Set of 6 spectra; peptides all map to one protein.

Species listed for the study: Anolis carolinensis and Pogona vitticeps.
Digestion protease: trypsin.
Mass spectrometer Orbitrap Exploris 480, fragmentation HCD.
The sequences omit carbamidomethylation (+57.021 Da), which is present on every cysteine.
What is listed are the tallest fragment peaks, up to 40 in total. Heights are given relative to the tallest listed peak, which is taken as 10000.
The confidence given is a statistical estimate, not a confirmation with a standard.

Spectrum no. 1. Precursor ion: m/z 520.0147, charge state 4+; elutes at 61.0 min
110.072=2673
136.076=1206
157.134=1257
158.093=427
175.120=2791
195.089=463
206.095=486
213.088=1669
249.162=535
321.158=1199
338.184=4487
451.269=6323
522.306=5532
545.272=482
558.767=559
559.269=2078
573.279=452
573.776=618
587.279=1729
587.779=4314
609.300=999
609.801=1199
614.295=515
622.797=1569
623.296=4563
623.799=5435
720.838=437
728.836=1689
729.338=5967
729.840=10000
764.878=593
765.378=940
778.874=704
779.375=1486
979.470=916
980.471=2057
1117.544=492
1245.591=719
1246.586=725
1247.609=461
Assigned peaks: {"y1 +R": 175.120, "y2 +Y": 338.184, "y3 +L": 451.269, "y4 +A": 522.306, "b8": 979.470, "b9^2+ +H": 558.767, "b10^2+ +G": 587.279, "b11^2+ +A": 622.797, "b13^2+ +PD": 728.836, "y1-NH3": 158.093, "y2-NH3": 321.158, "imm(H)": 110.072, "imm(Y)": 136.076}
Putative peptide: TSFRATWEHGAPDVALYR, secure, 99%

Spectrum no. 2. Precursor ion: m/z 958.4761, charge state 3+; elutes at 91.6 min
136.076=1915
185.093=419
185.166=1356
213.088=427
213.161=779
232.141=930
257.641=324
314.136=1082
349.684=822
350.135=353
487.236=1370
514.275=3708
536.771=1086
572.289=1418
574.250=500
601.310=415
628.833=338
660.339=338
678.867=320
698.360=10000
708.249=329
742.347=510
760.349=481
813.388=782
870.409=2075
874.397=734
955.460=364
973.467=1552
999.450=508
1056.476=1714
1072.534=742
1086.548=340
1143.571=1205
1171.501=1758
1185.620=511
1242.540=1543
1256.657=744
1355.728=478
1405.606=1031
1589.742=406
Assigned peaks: {"y2 +GR": 232.141, "y5 +PGQ": 514.275, "y5^2+": 257.641, "y6 +S": 601.310, "y7 +P": 698.360, "y7^2+": 349.684, "y8 +D": 813.388, "y9 +G": 870.409, "y10 +E": 999.450, "y11 +G": 1056.476, "y12 +D": 1171.501, "y13 +A": 1242.540, "y14 +Y": 1405.606, "b2 +LV": 213.161, "b10": 1086.548, "b11 +V": 1185.620, "b13 +VA": 1355.728, "a2": 185.166, "int(PS)": 185.093, "int(PD)": 213.088, "int(PDT)": 314.136, "int(YAD)": 350.135, "int(PDTPY)": 574.250, "int(PYSVNV)": 660.339, "imm(Y)": 136.076}
Putative peptide: LVPDTPYSVNVVALYADGEGDPSPGQGR, secure, 98%

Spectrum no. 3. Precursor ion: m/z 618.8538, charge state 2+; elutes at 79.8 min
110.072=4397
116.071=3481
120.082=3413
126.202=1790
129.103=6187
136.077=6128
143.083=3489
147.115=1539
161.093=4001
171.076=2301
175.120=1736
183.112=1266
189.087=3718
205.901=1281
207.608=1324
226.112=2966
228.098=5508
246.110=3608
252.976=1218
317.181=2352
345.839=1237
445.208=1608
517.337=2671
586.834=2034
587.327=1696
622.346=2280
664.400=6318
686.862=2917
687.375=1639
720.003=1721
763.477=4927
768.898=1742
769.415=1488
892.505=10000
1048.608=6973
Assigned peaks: {"y1 +K": 147.115, "y5": 517.337, "y6 +F": 664.400, "y7 +V": 763.477, "y8 +E": 892.505, "y10 +GV": 1048.608, "b2 +ST": 189.087, "b3 +G": 246.110, "y1-H2O": 129.103, "b2-H2O": 171.076, "b3-H2O": 228.098, "a2": 161.093, "imm(F)": 120.082}
Putative peptide: STGVEVFSLGIK, probable, 90%

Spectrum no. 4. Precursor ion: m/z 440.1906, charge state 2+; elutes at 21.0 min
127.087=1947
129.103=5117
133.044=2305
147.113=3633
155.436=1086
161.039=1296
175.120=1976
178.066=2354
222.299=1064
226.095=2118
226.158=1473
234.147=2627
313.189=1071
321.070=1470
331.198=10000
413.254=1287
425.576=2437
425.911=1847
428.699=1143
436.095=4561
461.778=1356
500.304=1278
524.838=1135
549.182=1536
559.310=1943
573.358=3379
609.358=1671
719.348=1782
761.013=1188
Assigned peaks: {"y1 +K": 147.113, "y2 +S": 234.147, "y3 +P": 331.198, "y5 +DI": 559.310, "y6 +C": 719.348, "b2 +CC": 321.070, "b3 +D": 436.095, "b4 +I": 549.182, "y1-H2O": 129.103, "y3-H2O": 313.189, "a1": 133.044}
Putative peptide: CCDIPSK, secure, 99%

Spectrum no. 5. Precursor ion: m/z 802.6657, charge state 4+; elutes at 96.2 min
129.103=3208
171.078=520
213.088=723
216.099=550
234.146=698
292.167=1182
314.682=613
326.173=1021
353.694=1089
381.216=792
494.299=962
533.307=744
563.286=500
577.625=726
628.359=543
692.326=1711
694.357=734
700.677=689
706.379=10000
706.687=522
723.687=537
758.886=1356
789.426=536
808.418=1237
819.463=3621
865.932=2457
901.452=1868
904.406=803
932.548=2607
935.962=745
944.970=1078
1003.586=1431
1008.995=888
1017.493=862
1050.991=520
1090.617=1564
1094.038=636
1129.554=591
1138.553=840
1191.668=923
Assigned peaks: {"y2 +SK": 234.146, "y3 +F": 381.216, "y4 +L": 494.299, "y6 +PD": 706.379, "y6^2+": 353.694, "y7 +L": 819.463, "y8 +L": 932.548, "y9 +A": 1003.586, "y10 +S": 1090.617, "y11 +T": 1191.668, "b2 +YK": 292.167, "b5 +AAE": 563.286, "b6 +E": 692.326, "b8 +PD": 904.406, "b9 +I": 1017.493, "b12^2+ +KEL": 694.357, "b13^2+ +E": 758.886, "b14^2+ +V": 808.418, "b15^2+ +D": 865.932, "b15^3+": 577.625, "b16^2+ +A": 901.452, "b17^2+ +S": 944.970, "b18^2+ +Q": 1008.995, "b19^3+ +T": 706.687, "b21^2+ +SA": 1138.553, "y1-H2O": 129.103, "b17-H2O^2+": 935.962, "b20-H2O^2+": 1094.038, "b21-H2O^2+": 1129.554, "int(PD)": 213.088, "int(SQ)": 216.099, "int(PDI)": 326.173}
Putative peptide: YKAAEEPDIKELEVDASQTSALLPDLFSK, secure, 99%

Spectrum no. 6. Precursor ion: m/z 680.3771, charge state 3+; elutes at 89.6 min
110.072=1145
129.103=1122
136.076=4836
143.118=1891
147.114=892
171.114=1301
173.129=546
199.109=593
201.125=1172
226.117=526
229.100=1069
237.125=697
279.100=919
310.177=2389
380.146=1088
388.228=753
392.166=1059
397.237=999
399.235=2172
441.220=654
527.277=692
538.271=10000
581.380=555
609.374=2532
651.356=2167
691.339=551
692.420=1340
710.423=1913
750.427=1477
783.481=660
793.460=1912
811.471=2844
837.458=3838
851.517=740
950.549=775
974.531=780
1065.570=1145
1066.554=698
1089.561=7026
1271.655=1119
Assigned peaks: {"y1 +K": 147.114, "y2 +Y": 310.177, "y3 +M": 441.220, "y4 +P": 538.271, "y5 +I": 651.356, "y6 +V": 750.427, "y7 +S": 837.458, "y8 +I": 950.549, "y9 +D": 1065.570, "b3 +RLE": 399.235, "b5 +PL": 609.374, "b6 +T": 710.423, "b7 +T": 811.471, "b8 +Y": 974.531, "b9 +D": 1089.561, "y1-H2O": 129.103, "b7-H2O": 793.460, "b7-H2O^2+": 397.237, "a5": 581.380, "a7": 783.481, "int(IS-CO)": 173.129, "int(IS)": 201.125, "int(PM)": 229.100, "int(YD)": 279.100, "int(TYD)": 380.146, "int(PMY)": 392.166, "imm(Y)": 136.076}
Putative peptide: RLEPLTTYDISVIPMYK, probable, 90%

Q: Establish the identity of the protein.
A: Collagen alpha-1(XII) chain isoform X1 (COL12A1, A0ABM5GDJ7, Pogona vitticeps).